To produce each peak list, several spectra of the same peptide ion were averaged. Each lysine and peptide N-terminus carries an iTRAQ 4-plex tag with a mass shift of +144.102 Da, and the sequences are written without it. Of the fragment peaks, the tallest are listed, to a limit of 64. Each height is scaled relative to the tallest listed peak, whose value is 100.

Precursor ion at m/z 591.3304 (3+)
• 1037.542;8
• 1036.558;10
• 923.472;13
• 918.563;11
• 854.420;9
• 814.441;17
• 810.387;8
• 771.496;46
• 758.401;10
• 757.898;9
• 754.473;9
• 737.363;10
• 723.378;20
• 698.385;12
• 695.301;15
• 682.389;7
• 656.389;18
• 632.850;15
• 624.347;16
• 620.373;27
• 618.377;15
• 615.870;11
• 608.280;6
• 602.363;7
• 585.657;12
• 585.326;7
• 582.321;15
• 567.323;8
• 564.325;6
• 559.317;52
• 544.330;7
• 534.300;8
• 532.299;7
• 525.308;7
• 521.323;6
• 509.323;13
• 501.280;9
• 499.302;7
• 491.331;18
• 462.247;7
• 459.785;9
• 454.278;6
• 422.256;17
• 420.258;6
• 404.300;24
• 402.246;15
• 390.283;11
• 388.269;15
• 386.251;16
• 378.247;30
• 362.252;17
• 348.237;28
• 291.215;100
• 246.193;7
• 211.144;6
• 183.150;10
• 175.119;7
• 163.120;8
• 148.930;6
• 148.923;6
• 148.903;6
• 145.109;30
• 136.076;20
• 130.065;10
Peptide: LSYTNMFPLNRK (secure, 99%)
Explained intensity: 38%; Protein: Putative cell division cycle ATPase (PF07_0047, P46468); Location: 801-812; Taxon: Plasmodium falciparum; Residues whose order the peaks leave open: S2-Y3, P8-R11
Annotated peaks:
• 1037.542;8 ?
• 1036.558;10 ?
• 923.472;13 ?
• 918.563;11 y6
• 854.420;9 b6
• 814.441;17 ?
• 810.387;8 ?
• 771.496;46 y5
• 758.401;10 y11^2+ isotope
• 757.898;9 y11^2+
• 754.473;9 y5-NH3
• 737.363;10 ?
• 723.378;20 b5
• 698.385;12 ?
• 695.301;15 ?
• 682.389;7 ?
• 656.389;18 ?
• 632.850;15 y9^2+
• 624.347;16 ?
• 620.373;27 ?
• 618.377;15 ?
• 615.870;11 ?
• 608.280;6 ?
• 602.363;7 ?
• 585.657;12 precursor-NH3^3+
• 585.326;7 precursor-H2O^3+
• 582.321;15 y8^2+
• 567.323;8 ?
• 564.325;6 ?
• 559.317;52 ?
• 544.330;7 y3-NH3
• 534.300;8 ?
• 532.299;7 ?
• 525.308;7 y7^2+
• 521.323;6 ?
• 509.323;13 ?
• 501.280;9 ?
• 499.302;7 ?
• 491.331;18 ?
• 462.247;7 ?
• 459.785;9 y6^2+
• 454.278;6 ?
• 422.256;17 ?
• 420.258;6 ?
• 404.300;24 ?
• 402.246;15 ?
• 390.283;11 ?
• 388.269;15 ?
• 386.251;16 y5^2+
• 378.247;30 ?
• 362.252;17 ?
• 348.237;28 ?
• 291.215;100 y1
• 246.193;7 ?
• 211.144;6 ?
• 183.150;10 ?
• 175.119;7 ?
• 163.120;8 ?
• 148.930;6 ?
• 148.923;6 ?
• 148.903;6 ?
• 145.109;30 whole tag
• 136.076;20 imm(Y)
• 130.065;10 ?

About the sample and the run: The origin of the sample is Plasmodium falciparum. Method used for fragmentation: HCD.